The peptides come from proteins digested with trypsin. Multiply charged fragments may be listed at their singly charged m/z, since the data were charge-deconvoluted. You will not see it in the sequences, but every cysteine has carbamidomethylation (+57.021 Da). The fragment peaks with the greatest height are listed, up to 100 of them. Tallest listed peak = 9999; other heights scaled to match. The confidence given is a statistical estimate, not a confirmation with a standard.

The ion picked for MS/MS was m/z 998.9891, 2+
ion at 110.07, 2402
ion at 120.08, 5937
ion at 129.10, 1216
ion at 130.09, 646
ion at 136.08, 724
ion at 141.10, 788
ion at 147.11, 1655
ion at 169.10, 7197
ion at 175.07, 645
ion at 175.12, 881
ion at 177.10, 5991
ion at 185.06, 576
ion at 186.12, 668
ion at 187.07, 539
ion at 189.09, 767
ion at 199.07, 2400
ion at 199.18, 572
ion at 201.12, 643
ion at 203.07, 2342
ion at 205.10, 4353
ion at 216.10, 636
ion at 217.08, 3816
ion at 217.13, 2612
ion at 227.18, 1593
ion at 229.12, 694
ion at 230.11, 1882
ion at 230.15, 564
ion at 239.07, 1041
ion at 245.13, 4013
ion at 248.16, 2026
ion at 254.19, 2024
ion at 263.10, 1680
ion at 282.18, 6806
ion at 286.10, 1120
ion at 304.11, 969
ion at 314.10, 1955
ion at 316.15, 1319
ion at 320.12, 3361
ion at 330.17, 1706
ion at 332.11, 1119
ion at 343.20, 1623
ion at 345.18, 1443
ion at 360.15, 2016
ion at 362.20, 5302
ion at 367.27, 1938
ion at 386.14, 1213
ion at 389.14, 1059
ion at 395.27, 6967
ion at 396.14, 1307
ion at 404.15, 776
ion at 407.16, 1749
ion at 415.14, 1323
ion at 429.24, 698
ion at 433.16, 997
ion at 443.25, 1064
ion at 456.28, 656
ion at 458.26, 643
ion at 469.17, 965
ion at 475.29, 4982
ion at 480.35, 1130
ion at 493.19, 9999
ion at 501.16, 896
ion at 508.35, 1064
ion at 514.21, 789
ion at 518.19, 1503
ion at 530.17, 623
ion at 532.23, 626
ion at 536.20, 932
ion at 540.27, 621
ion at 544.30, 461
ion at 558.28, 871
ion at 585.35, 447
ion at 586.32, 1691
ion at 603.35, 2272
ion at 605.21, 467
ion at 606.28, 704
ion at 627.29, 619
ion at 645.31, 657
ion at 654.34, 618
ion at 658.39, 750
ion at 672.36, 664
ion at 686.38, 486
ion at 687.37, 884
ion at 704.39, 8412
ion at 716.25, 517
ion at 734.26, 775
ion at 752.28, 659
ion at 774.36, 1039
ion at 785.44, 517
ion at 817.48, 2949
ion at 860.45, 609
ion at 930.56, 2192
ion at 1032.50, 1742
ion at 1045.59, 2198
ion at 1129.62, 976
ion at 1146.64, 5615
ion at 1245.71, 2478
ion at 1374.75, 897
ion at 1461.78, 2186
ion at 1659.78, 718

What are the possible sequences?
GFDSESEVTDLITQLNTK
Confidence: 99%

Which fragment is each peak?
{"120.08": "imm. F", "129.10": "y1-H2O", "130.09": "y1-NH3", "147.11": "y1", "175.07": "int. DS-CO", "177.10": "a2", "185.06": "int. DS-H2O", "189.09": "int. SE-CO", "199.07": "int. SE-H2O", "199.18": "int. LI-CO", "201.12": "int. VT", "203.07": "int. DS", "205.10": "b2", "216.10": "int. NT", "217.08": "int. SE", "227.18": "int. LI", "229.12": "int. EV", "230.11": "int. TQ", "230.15": "y2-H2O", "248.16": "y2", "263.10": "int. FD", "286.10": "int. SES-H2O", "304.11": "int. SES", "314.10": "int. DSE-H2O", "316.15": "int. SEV", "320.12": "b3", "330.17": "int. EVT", "332.11": "int. DSE", "343.20": "int. ITQ", "345.18": "y3-NH3", "362.20": "y3", "389.14": "b4-H2O", "407.16": "b4", "429.24": "int. VTDL", "433.16": "int. SESE", "443.25": "int. TDLI", "456.28": "int. LITQ", "458.26": "y4-NH3", "475.29": "y4", "518.19": "b5-H2O", "536.20": "b5", "586.32": "y5-NH3", "603.35": "y5", "686.38": "y6-H2O", "687.37": "y6-NH3", "704.39": "y6", "734.26": "b7-H2O", "752.28": "b7", "817.48": "y7", "930.56": "y8", "1045.59": "y9", "1129.62": "y10-NH3", "1146.64": "y10", "1245.71": "y11", "1374.75": "y12", "1461.78": "y13"}

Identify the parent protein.
DNA repair protein RAD50 (LOC118268905, A0A9R0E989, Spodoptera frugiperda), residues 689 to 706 (shared; other genes: 1).